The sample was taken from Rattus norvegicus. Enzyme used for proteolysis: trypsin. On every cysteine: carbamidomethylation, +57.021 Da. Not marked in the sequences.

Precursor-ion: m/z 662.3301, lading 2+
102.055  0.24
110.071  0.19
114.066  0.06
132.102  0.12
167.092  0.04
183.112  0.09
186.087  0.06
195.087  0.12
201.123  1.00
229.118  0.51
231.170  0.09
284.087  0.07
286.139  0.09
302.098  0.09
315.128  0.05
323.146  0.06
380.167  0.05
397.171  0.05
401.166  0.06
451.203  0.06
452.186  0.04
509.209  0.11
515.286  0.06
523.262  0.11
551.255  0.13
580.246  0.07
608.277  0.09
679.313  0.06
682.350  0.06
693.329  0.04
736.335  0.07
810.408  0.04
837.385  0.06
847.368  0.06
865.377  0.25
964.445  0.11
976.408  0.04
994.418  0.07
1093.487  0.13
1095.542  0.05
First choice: VEGDLAGHGQEVL
Certainty: firm
Close rivals: none
Modified residues: none | Molecular formula: C56H90N16O21 | Intensity explained: 69% | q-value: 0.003 | Protein match: Myoglobin (Mb, Q9QZ76) | Measured neutral mass: 1322.646 Da | Termini: one end was not made by the enzyme
Peak annotations:
102.055  0.24 <imm. E>
110.071  0.19 <imm. H>
114.066  0.06 <unknown>
132.102  0.12 <y1>
167.092  0.04 <int GH-CO>
183.112  0.09 <unknown>
186.087  0.06 <int GQ>
195.087  0.12 <int GH>
201.123  1.00 <a2>
229.118  0.51 <b2>
231.170  0.09 <y2>
284.087  0.07 <int EGD-H2O>
286.139  0.09 <b3>
302.098  0.09 <int EGD>
315.128  0.05 <int GQE>
323.146  0.06 <int HGQ>
380.167  0.05 <int GHGQ>
397.171  0.05 <unknown>
401.166  0.06 <b4>
451.203  0.06 <unknown>
452.186  0.04 <int HGQE>
509.209  0.11 <unknown>
515.286  0.06 <unknown>
523.262  0.11 <unknown>
551.255  0.13 <unknown>
580.246  0.07 <unknown>
608.277  0.09 <unknown>
679.313  0.06 <unknown>
682.350  0.06 <y6>
693.329  0.04 <unknown>
736.335  0.07 <unknown>
810.408  0.04 <y8>
837.385  0.06 <unknown>
847.368  0.06 <unknown>
865.377  0.25 <unknown>
964.445  0.11 <b10>
976.408  0.04 <unknown>
994.418  0.07 <unknown>
1093.487  0.13 <b11>
1095.542  0.05 <y11>